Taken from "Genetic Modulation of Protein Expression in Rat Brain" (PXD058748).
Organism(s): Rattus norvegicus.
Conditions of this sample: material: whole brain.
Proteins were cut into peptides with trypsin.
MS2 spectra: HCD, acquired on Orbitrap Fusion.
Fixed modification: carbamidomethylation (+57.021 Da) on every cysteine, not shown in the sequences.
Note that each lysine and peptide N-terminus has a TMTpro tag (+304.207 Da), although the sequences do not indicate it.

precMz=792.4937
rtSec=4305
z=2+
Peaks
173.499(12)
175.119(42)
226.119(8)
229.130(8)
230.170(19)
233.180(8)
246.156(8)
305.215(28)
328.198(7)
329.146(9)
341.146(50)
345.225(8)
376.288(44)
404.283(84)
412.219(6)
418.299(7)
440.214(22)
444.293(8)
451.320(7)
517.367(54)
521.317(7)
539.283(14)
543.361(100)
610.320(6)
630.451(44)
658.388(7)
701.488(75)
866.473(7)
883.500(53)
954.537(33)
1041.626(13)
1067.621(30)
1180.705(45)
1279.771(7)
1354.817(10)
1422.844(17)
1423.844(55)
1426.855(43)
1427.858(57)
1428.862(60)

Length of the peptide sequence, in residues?
Peptide length = 12 residues.

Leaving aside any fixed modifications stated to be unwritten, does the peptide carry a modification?
Nope.

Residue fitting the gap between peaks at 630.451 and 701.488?
The separation is 71.037, consistent with alanine (A) at residue mass 71.037.

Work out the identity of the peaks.
175.119 -> y1, 226.119 -> int(PQ), 229.130 -> y2-NH3, 246.156 -> y2, 305.215 -> cleaved tag, 328.198 -> y3-NH3, 341.146 -> int(PQD), 345.225 -> y3, 376.288 -> a1, 404.283 -> b1, 440.214 -> int(PQDV), 444.293 -> y4, 517.367 -> b2, 539.283 -> int(PQDVV), 543.361 -> y5, 630.451 -> b3, 658.388 -> y6, 701.488 -> b4, 866.473 -> y8-NH3, 883.500 -> y8, 954.537 -> y9, 1041.626 -> b7, 1067.621 -> y10, 1180.705 -> y11

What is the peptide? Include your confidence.
VLLAPQDVVVAR
Conf.: confident

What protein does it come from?
Inactive tyrosine-protein kinase 7 (Ptk7, A0A8I6ALM9), residues 236 to 247.